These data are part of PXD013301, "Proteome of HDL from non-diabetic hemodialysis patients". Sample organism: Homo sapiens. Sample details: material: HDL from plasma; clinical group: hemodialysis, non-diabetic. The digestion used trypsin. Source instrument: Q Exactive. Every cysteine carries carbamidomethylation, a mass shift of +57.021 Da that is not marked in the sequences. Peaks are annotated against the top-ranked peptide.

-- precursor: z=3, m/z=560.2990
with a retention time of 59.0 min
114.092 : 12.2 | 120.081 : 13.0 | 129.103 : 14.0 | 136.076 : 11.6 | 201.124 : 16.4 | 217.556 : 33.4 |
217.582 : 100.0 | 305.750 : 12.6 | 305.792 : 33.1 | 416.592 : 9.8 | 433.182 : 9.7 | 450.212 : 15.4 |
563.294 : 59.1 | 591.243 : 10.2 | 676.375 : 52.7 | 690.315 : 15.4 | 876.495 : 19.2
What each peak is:
* 201.124 = int. IS
* 433.182 = y3-NH3
* 450.212 = y3
* 563.294 = y4
* 591.243 = b6
* 676.375 = y5
* 690.315 = b7
* 876.495 = y7
Peptide: M[+15.9949]SDLGAVISLLLW[+31.9898]GR
ID confidence: low, 40%
Precursor neutral mass: 1677.875 Da